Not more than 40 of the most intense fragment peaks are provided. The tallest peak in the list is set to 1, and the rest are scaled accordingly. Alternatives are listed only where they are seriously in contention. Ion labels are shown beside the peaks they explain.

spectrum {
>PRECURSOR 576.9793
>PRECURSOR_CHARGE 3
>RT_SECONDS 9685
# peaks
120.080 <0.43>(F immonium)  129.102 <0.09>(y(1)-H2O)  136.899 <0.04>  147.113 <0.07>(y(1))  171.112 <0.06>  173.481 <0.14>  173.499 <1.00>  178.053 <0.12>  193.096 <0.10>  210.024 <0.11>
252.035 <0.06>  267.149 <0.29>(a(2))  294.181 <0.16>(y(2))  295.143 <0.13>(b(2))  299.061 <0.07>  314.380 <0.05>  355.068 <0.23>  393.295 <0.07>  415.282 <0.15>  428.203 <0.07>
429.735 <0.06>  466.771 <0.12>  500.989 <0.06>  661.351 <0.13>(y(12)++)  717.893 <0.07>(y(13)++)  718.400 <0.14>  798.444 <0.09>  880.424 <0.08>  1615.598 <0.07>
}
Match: FFLSAGLIDKIDN(+0.98)FK
P(correct): 85%
Other contenders: anything else [15%]
Formula: C83H125N17O23 | Calculated monoisotopic mass: 1727.9134 Da | Error: +1.5 ppm | Backbone bonds with an ion: 4 of 14 | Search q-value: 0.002 | Source protein: Transmembrane protein 43 (Tmem43, Q9DBS1) | Species: Mus musculus | Measured neutral mass: 1727.916 Da | Order taken from the database: S4-N13

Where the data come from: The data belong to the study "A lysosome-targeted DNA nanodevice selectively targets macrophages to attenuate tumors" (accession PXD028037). Sample species: Mus musculus. The peptides come from proteins digested with trypsin. Acquisition: HCD on Orbitrap Fusion Lumos.